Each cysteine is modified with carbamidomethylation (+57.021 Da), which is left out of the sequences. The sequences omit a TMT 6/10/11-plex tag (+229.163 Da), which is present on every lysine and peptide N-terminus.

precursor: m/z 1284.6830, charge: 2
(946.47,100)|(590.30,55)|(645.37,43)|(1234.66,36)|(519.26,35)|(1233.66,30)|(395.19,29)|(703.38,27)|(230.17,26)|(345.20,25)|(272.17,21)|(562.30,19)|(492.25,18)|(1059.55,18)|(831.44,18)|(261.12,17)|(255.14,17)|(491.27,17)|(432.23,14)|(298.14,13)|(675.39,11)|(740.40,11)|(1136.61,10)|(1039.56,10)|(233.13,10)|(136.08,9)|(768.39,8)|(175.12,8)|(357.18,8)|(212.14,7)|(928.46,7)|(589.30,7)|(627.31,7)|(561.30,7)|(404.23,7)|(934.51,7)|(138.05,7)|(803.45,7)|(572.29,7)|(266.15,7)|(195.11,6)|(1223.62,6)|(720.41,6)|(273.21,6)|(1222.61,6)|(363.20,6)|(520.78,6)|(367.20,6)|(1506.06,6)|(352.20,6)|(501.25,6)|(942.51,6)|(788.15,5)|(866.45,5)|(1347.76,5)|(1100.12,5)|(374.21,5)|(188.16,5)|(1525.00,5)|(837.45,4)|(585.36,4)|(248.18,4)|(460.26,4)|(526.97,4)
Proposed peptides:
1. DSSALQDLYIPPPPAEPYIPR (firm)
PTMs: only the fixed ones; Formula: C116[13C]4H183N26[15N]O35; Calculated mass: 2567.3474 Da; Precursor error: +1.6 ppm; Explained intensity: 84%; Cleavages seen: 16 of 20; Protein match: Connector enhancer of kinase suppressor of ras 2 (Cnksr2, Q9Z1T4); Location: 344-364; Organism: Rattus norvegicus; Observed mass: 2567.351 Da; Order taken from the database: P14-E16, P17-I19
Peak labels: 136.08 Y immonium; 175.12 y1; 195.11 internal PP; 230.17 whole tag; 233.13 internal PY-CO; 255.14 y2-NH3; 261.12 internal PY; 266.15 internal PPA; 272.17 y2; 298.14 internal PAE; 345.20 b1; 357.18 internal LQD; 363.20 internal PPPA; 374.21 internal YIP; 395.19 internal PPAE; 404.23 a2; 432.23 b2; 460.26 internal PPPPA; 491.27 a3; 492.25 internal PPPAE; 501.25 b3-H2O; 519.26 b3; 562.30 a4; 572.29 b4-H2O; 589.30 internal PPPPAE; 590.30 b4; 645.37 y5; 675.39 a5; 703.38 b5; 803.45 a6; 831.44 b6; 928.46 b7-H2O; 942.51 y8; 946.47 b7; 1039.56 y9; 1059.55 b8; 1136.61 y10; 1222.61 b9; 1223.62 b9 isotope; 1233.66 y11; 1234.66 y11 isotope

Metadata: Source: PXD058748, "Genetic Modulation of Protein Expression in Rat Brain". Material from Rattus norvegicus was analysed. Sample conditions: material: whole brain. The protein sample was treated with trypsin for digestion. Fragmentation: HCD; instrument: Orbitrap Fusion.